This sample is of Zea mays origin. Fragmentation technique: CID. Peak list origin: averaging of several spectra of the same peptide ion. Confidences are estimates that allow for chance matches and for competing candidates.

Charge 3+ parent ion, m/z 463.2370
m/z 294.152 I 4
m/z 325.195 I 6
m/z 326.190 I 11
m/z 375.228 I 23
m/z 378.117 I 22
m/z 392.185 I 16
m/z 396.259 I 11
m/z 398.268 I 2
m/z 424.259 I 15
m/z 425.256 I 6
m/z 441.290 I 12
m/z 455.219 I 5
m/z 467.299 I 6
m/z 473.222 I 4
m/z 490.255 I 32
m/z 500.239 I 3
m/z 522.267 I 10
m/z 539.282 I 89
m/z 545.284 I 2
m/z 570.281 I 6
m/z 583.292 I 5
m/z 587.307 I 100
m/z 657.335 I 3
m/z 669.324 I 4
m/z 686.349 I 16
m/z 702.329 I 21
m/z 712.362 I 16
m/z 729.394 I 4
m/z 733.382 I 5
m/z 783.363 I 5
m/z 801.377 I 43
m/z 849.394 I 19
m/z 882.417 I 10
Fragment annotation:
| m/z | ion |
|---|---|
| 294.152 | y5^2+ |
| 325.195 | b3 |
| 375.228 | y3 |
| 378.117 | int DFD |
| 392.185 | b7-H2O^2+ |
| 396.259 | a4 |
| 424.259 | b4 |
| 425.256 | b4 iso1 |
| 473.222 | y4-NH3 |
| 490.255 | y4 |
| 539.282 | b5 |
| 570.281 | y5-NH3 |
| 587.307 | y5 |
| 669.324 | b6-NH3 |
| 686.349 | b6 |
| 702.329 | y6 |
| 783.363 | b7-H2O |
| 801.377 | b7 |
| 849.394 | y7 |
Putative peptide: RPAVDFDPDSLR 0.99
PTMs: none
Elemental formula: C60H94N18O20
Monoisotopic mass: 1386.6892 Da
Bond coverage: 7 of 11